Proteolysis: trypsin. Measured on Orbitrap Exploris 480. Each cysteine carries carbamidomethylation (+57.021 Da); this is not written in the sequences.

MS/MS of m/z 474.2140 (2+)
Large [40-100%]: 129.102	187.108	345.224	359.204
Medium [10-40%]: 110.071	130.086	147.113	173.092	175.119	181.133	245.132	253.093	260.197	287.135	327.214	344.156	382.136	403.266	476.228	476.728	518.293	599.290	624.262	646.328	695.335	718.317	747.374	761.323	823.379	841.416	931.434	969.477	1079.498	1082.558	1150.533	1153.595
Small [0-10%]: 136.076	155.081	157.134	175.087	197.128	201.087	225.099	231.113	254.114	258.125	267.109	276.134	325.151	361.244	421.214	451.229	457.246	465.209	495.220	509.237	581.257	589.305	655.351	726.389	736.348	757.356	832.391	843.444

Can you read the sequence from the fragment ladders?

The neutral mass of the precursor (m/z 474.2140, 2+) is 946.413 Da.

y series, read from the C-terminus, beginning at water plus a proton (19.018):
y2 187.108: +168.090 = tentatively A + P, order unknown
y(n) 695.335: +508.227 = an unread stretch
y(n) 832.391: +137.056 = H
Interval from the last y ion to the full peptide (MH+): 115.03 = D

The b series goes from the N-terminus, and its starting value is a proton (1.007):
b2 253.093: +252.086 = tentatively D + H, order unknown
b3 382.136: +129.043 = E
b4 495.220: +113.084 = L/I
b5 624.262: +129.042 = E
b6 761.323: +137.061 = H
Spacing between the final b ion and MH+ minus water: 168.09 = tentatively A + P, order unknown

The steps fix DHELEH{168.090}, where a mass stands for residues that they leave open. Read L as L or I.

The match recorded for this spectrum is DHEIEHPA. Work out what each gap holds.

168.090 Da is PA, whose residues add up to 168.090.
The peptide's calculated mass is 946.414 Da.

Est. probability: 0.99
Matched peaks: [(110.07, "immonium H"), (187.11, "y2"), (225.10, "a2"), (253.09, "b2"), (382.14, "b3"), (465.21, "precursor-H2O 2+"), (495.22, "b4"), (509.24, "internal HEIE"), (624.26, "b5"), (695.34, "y6"), (761.32, "b6"), (832.39, "y7")]